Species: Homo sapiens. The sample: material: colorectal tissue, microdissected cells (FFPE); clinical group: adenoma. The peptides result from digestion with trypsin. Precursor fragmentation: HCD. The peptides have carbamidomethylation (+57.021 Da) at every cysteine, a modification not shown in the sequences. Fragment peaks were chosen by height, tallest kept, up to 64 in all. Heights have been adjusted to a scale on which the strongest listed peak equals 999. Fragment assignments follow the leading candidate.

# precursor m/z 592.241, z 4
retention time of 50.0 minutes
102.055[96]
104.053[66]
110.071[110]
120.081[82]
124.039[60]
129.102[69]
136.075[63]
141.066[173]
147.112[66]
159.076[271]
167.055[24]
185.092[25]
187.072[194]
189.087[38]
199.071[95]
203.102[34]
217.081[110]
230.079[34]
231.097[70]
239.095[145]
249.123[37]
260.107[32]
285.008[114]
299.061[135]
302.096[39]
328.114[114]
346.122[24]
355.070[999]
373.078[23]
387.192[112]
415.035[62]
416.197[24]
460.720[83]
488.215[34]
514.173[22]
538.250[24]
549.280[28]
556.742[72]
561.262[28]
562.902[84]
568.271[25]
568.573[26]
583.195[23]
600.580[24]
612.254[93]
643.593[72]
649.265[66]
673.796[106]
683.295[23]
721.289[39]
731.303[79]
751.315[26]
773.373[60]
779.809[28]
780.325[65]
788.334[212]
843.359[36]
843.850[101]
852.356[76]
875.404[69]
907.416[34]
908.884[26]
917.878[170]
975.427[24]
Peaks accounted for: 147.112 (y1), 549.280 (y4), 773.373 (y6), 387.192 (y6++), 975.427 (y8), 488.215 (y8++), 556.742 (y9++), 673.796 (y11++), 731.303 (y12++), 788.334 (y13++), 852.356 (y14++), 568.573 (y14+++), 917.878 (y15++), 612.254 (y15+++), 187.072 (b2), 302.096 (b3), 129.102 (y1-H2O), 779.809 (y13-NH3++), 843.359 (y14-H2O++), 843.850 (y14-NH3++), 908.884 (y15-H2O++), 514.173 (b5-H2O), 159.076 (a2), 328.114 (internal EDT-H2O), 346.122 (internal EDT), 102.055 (imm. E), 104.053 (imm. M), 110.071 (imm. H), 120.081 (imm. F)
Top candidate: GEDTEMQNDSFHSDSHMDRK (confidence 0.99)
Elemental formula: C93H140N30O39S2
Calculated monoisotopic mass: 2364.9335 Da
Share of listed intensity explained: 45%
Organism: Homo sapiens
Measured neutral mass: 2364.935 Da
Order not shown by the fragments: G1-E2, T4-E5, S10-F11, S13-D14, S15-H16, M17-R19